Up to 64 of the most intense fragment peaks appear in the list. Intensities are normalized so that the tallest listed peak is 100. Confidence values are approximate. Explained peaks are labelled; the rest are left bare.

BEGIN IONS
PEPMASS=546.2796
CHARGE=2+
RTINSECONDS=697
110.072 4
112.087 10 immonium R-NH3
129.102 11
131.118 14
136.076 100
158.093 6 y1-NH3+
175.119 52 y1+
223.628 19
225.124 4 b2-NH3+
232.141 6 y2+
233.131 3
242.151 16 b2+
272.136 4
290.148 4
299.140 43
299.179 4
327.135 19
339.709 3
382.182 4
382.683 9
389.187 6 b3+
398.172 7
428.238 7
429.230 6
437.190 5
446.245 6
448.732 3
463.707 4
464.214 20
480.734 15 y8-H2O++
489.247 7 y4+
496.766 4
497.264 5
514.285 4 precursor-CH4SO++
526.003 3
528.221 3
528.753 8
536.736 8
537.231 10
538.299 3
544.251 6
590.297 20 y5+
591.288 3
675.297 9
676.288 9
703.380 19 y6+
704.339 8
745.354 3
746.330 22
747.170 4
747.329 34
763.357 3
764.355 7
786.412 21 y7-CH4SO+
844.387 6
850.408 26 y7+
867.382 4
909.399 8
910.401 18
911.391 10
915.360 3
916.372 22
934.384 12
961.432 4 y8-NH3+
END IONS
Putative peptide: LQM[Oxidation]ITQEGR
Chance of being right: 0.99
Alternatives: nothing close
Mods: oxidation on M3 | Molecular formula: C44H78N14O16S | Share of listed intensity explained: 29% | Source protein: Threonine synthase (SAMN02745219_00187, A0A1M6ALV0) | Position in protein: 178-186 | Precursor neutral mass: 1090.545 Da

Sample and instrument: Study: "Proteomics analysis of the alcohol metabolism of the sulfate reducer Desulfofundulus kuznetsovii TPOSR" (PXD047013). Species of origin: Desulfofundulus sp. TPOSR. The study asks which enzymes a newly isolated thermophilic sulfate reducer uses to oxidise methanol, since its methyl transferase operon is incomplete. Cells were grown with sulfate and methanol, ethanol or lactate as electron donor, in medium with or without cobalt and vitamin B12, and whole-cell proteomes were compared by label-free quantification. Sample conditions: strain: TPOSR (DSM 110707); genome: GCF_011393055.1; material: cells; treatment: lactate (20 mM) as electron donor; time: mid-exponential phase. Enzyme used for proteolysis: trypsin. The mass spectrometer used was Orbitrap Exploris 480, with HCD as the fragmentation method.